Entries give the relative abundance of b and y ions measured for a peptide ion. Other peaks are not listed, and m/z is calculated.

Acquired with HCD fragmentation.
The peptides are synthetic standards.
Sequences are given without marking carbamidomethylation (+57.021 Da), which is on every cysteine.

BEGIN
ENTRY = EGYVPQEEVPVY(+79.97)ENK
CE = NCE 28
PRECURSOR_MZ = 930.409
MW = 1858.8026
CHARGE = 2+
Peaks
147.113   1 <y1>
187.071   11 <b2>
261.156   5 <y2>
350.135   68 <b3>
390.198   2 <y3>
449.203   8 <b4>
633.228   11 <y4>
706.311   87 <y11(2+)>
755.845   8 <y12(2+)>
829.349   100 <y6>
928.418   19 <y7>
932.400   4 <b8>
1057.460   6 <y8>
1186.503   12 <y9>
1411.614   71 <y11>
1510.682   1 <y12>
END

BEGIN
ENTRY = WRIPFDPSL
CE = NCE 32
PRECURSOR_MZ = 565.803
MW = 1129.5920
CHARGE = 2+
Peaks
132.102   9 <y1>
219.134   9 <y2>
316.187   32 <y3>
343.188   14 <b2>
408.214   5 <b6(2+)>
431.214   9 <y4>
456.272   9 <b3>
700.393   14 <b5>
815.420   100 <b6>
999.505   9 <b8>
END

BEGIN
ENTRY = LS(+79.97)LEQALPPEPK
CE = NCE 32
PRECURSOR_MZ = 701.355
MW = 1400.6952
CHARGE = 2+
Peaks
147.113   2 <y1>
244.166   14 <y2>
281.090   2 <b2>
470.261   5 <y4>
567.314   100 <y5>
680.398   12 <y6>
751.435   13 <y7>
879.493   10 <y8>
1008.536   7 <y9>
1121.620   1 <y10>
END

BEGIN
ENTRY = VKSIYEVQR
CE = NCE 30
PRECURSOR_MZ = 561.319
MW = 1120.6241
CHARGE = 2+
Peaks
175.119   7 <y1>
228.171   17 <b2>
303.178   2 <y2>
315.203   5 <b3>
402.246   4 <y3>
511.785   25 <y8(2+)>
531.289   7 <y4>
694.352   27 <y5>
807.436   15 <y6>
894.468   100 <y7>
1022.563   2 <y8>
END

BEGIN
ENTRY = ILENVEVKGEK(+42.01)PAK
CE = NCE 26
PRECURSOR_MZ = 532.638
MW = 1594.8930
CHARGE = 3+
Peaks
147.113   3 <y1>
227.175   17 <b2>
315.203   7 <y3>
400.237   2 <y7(2+)>
449.771   3 <y8(2+)>
485.308   2 <y4>
514.293   3 <y9(2+)>
563.827   3 <y10(2+)>
620.848   15 <y11(2+)>
671.372   9 <y6>
685.370   100 <y12(2+)>
741.912   62 <y13(2+)>
799.467   5 <y7>
898.536   3 <y8>
1027.578   3 <y9>
END

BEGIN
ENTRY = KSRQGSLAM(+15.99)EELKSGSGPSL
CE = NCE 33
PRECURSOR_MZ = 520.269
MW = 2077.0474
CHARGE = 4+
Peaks
132.102   100 <y1>
219.134   20 <y2>
316.187   16 <y3>
322.677   3 <b6(2+)>
325.840   2 <b9(3+)>
368.854   3 <b10(3+)>
372.235   3 <b3>
373.208   3 <y4>
379.219   15 <b7(2+)>
414.738   55 <b8(2+)>
488.256   35 <b9(2+)>
517.262   3 <y6>
521.272   8 <b14(3+)>
540.279   12 <b15(3+)>
552.777   37 <b10(2+)>
569.289   4 <b16(3+)>
588.297   28 <b17(3+)>
604.294   3 <y7>
617.298   69 <b11(2+)>
620.648   6 <b18(3+)>
649.658   14 <b19(3+)>
673.840   65 <b12(2+)>
732.389   7 <y8>
737.888   11 <b13(2+)>
757.432   11 <b7>
781.404   5 <b14(2+)>
809.914   11 <b15(2+)>
828.469   22 <b8>
845.473   5 <y9>
853.431   8 <b16(2+)>
853.917   4 <y17(2+)>
881.941   26 <b17(2+)>
1104.547   3 <b10>
1233.589   3 <b11>
END

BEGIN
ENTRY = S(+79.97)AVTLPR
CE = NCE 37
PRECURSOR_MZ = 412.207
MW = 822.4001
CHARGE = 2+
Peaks
175.119   19 <y1>
239.043   2 <b2>
272.172   28 <y2>
338.111   3 <b3>
385.256   19 <y3>
486.303   100 <y4>
585.372   23 <y5>
656.409   7 <y6>
END

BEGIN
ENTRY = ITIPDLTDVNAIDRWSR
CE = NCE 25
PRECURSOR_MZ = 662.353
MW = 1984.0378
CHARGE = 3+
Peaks
215.139   11 <b2>
558.799   2 <y9(2+)>
604.331   2 <y4>
666.836   3 <y11(2+)>
723.378   5 <y12(2+)>
780.892   4 <y13(2+)>
829.418   100 <y14(2+)>
885.960   12 <y15(2+)>
936.484   6 <y16(2+)>
END

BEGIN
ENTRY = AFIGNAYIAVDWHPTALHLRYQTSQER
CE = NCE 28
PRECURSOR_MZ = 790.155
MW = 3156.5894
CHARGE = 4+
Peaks
175.119   11 <y1>
219.113   55 <b2>
304.162   1 <y2>
332.197   8 <b3>
389.218   4 <b4>
503.261   3 <b5>
519.252   10 <y4>
534.265   2 <y8(2+)>
567.301   4 <y14(3+)>
574.298   6 <b6>
590.807   2 <y9(2+)>
612.987   6 <y15(3+)>
659.337   6 <y10(2+)>
675.013   11 <y16(3+)>
713.356   8 <y17(3+)>
737.362   3 <b7>
746.379   19 <y18(3+)>
748.358   3 <y6>
751.397   1 <y12(2+)>
770.058   45 <y19(3+)>
801.921   3 <y13(2+)>
807.752   46 <y20(3+)>
828.912   1 <b15(2+)>
850.446   100 <b8>
862.107   51 <y21(3+)>
880.455   2 <b23(3+)>
885.786   23 <y22(3+)>
918.977   35 <y15(2+)>
923.800   17 <y23(3+)>
942.807   61 <y24(3+)>
980.502   24 <y25(3+)>
1012.016   39 <y16(2+)>
1029.525   2 <y26(3+)>
1069.530   39 <y17(2+)>
1119.064   18 <y18(2+)>
1154.583   47 <y19(2+)>
1211.125   14 <y20(2+)>
1292.656   4 <y21(2+)>
END

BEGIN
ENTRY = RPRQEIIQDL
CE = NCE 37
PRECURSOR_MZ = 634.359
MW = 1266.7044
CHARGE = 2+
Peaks
132.102   25 <y1>
247.129   10 <y2>
254.161   11 <b2>
334.185   74 <b5(2+)>
390.727   23 <b6(2+)>
410.262   5 <b3>
447.269   21 <b7(2+)>
511.299   39 <b8(2+)>
568.812   100 <b9(2+)>
780.448   6 <b6>
893.532   11 <b7>
1111.611   16 <y9>
END

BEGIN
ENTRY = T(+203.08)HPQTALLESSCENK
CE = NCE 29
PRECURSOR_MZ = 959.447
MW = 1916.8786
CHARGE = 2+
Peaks
147.113   2 <y1>
261.156   11 <y2>
390.198   1 <y3>
442.193   4 <b2>
550.229   2 <y4>
637.261   4 <y5>
690.327   1 <y12(2+)>
724.293   11 <y6>
738.854   83 <y13(2+)>
807.383   7 <y14(2+)>
853.336   12 <y7>
966.420   14 <y8>
1079.504   10 <y9>
1150.541   5 <y10>
1194.600   1 <b9>
1251.589   11 <y11>
1379.647   2 <y12>
1476.700   100 <y13>
END

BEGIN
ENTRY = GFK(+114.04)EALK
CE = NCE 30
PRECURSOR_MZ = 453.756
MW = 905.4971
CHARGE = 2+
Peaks
147.113   63 <y1>
205.097   22 <b2>
260.197   24 <y2>
331.234   26 <y3>
351.711   10 <y5(2+)>
425.245   100 <y6(2+)>
447.235   22 <b3>
460.277   56 <y4>
576.278   4 <b4>
647.315   9 <b5>
702.414   91 <y5>
760.399   6 <b6>
849.483   4 <y6>
END

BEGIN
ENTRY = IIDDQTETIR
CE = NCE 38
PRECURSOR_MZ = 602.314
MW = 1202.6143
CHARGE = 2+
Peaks
175.119   18 <y1>
227.175   11 <b2>
288.203   4 <y2>
342.202   2 <b3>
389.251   11 <y3>
518.293   7 <y4>
619.341   16 <y5>
747.400   32 <y6>
862.427   30 <y7>
977.453   100 <y8>
1090.537   18 <y9>
END

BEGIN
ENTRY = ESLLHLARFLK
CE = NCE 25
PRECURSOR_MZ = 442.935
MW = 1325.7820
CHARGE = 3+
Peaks
147.113   9 <y1>
217.082   3 <b2>
317.705   6 <y5(2+)>
330.166   1 <b3>
374.247   23 <y6(2+)>
442.777   100 <y7(2+)>
499.319   47 <y8(2+)>
534.303   5 <b9(2+)>
555.861   28 <y9(2+)>
590.846   17 <b10(2+)>
599.377   21 <y10(2+)>
634.404   6 <y5>
747.488   6 <y6>
END